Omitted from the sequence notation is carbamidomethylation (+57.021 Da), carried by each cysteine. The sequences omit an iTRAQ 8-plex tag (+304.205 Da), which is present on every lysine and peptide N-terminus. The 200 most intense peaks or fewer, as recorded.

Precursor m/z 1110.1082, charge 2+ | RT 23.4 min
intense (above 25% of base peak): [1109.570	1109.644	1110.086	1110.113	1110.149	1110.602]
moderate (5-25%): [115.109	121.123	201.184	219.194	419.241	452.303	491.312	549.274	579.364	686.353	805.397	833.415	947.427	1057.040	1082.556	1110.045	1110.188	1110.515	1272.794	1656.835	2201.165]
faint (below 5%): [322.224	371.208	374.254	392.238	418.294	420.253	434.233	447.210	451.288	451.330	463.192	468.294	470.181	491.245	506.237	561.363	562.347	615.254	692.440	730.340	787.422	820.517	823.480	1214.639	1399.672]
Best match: DEHFNPLLEQIQK
Estimated confidence: 0.99
Not ruled out: none
Mods: only the fixed ones; Theoretical neutral mass: 2218.2207 Da; Matched intensity: 26%; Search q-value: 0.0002; Order taken from the database: P6-E9
Assignments: 115.109 (reporter ion), 121.123 (reporter ion), 392.238 (a1), 420.253 (b1), 451.330 (y1), 549.274 (b2), 561.363 (y2-H2O), 562.347 (y2-NH3), 579.364 (y2), 686.353 (b3), 692.440 (y3), 820.517 (y4), 833.415 (b4), 947.427 (b5), 1110.113 (p++), 1272.794 (y8), 1399.672 (b9)

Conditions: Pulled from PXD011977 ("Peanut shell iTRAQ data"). The biological material was derived from Arachis hypogaea. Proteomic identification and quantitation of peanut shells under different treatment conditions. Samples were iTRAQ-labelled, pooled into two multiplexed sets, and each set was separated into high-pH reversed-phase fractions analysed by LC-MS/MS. Conditions of this sample: run type: fraction series; material: shell; extract: high-pH reversed-phase peptide fraction; itraq channels: mixed treatment conditions. Protease used: trypsin. Instrument: TripleTOF 5600.